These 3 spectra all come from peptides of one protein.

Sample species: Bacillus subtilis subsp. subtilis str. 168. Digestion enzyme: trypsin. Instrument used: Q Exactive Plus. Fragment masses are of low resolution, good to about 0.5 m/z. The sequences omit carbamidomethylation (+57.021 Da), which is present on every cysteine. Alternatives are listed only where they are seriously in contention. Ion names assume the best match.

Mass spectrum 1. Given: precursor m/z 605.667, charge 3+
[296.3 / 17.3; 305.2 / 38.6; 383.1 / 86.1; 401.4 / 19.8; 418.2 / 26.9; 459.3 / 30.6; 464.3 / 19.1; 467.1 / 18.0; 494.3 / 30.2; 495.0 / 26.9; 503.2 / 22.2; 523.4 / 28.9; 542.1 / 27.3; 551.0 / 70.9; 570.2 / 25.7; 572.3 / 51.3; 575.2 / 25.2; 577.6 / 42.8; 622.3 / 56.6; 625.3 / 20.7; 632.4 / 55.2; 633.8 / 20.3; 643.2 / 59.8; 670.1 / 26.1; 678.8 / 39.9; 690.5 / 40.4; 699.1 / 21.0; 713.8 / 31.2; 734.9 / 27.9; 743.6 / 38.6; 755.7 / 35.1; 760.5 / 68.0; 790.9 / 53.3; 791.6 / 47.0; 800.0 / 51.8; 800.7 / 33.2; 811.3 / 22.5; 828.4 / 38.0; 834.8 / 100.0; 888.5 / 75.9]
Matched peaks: y3 +GTK at 305.2, y4 +L at 418.2, y6 +TL at 632.4, y7 +Q at 760.5, y8 +Q at 888.5, y9^2 +V at 494.3, y12^2 +AAN at 622.3, y13^2 +I at 678.8, y14^2 +E at 743.6, y15^2 +I at 800.0, b4 at 459.3, b5 +I at 572.3, b8 +AAN at 828.4, b9^2 +V at 464.3, y13-H2O^2 at 670.1, b6-H2O at 625.3, b12-H2O^2 at 633.8, b13-H2O^2 at 690.5, b12^2 or b6 at 643.2, y14-NH3^2 or y14-H2O^2 at 734.9
Hits:
1. SEIEIAANVQQTLLGTK - 99%

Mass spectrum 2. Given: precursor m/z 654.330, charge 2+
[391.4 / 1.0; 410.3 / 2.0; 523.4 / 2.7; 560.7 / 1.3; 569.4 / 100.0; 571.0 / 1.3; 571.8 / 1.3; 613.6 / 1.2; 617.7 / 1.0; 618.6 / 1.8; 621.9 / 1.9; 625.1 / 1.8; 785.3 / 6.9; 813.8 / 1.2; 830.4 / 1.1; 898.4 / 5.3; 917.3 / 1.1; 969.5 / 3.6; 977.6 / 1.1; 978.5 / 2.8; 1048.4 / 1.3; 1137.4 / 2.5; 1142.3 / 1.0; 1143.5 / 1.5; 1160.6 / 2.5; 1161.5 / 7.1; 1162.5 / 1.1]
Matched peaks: y6 at 785.3, y7 +L at 898.4, y8 +A at 969.5, y10 +PA at 1137.4, y10^2 at 569.4, b5 at 410.3, b6 +L at 523.4, b11 at 1161.5, b11+i at 1162.5
Hits:
1. GIPAALCM[Oxidation]SMIK - 98%

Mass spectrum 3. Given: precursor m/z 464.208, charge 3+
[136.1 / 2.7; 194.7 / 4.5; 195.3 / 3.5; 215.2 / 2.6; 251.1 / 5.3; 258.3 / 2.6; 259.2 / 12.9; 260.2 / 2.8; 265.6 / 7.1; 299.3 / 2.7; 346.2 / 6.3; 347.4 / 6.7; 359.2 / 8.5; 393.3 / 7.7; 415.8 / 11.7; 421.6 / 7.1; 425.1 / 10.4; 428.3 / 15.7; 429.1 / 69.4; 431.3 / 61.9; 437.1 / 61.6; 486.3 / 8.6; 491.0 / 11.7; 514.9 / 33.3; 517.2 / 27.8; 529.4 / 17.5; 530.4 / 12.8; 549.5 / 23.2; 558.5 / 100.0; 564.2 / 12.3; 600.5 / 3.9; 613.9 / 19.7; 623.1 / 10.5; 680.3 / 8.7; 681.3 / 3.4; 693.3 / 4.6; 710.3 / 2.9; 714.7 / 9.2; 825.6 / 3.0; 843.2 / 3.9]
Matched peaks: y3 +FVK at 393.3, y4^2 +H at 265.6, y5 +Y at 693.3, y5^2 at 347.4, y6^2 +Y at 429.1, y7^2 +D at 486.3, y8^2 +G at 514.9, y9^2 +S at 558.5, y10^3 +M[Oxidation] at 421.6, b7^2 at 431.3, y9-H2O^2 at 549.5, b3-NH3 at 346.2, b5-H2O at 517.2, b6-H2O at 680.3, b7-H2O at 843.2, b8-H2O^2 at 491.0, b9-H2O^2 at 564.2, b10-H2O^2 at 613.9, b2-NH3 or b5-H2O^2 at 259.2, b10^2 or y10-H2O^2 at 623.1, imm Y at 136.1, b6-H2O+i at 681.3
Hits:
1. QM[Oxidation]SGDYYHFVK - 99%

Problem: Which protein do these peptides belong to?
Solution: Phosphoserine phosphatase RsbU (rsbU, P40399).

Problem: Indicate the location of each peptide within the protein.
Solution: SEIEIAANVQQTLLGTK (99-115), QMSGDYYHFVK (133-143), GIPAALCMSMIK (159-170).

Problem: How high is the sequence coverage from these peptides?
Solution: 12% of the sequence (40 out of 335 residues).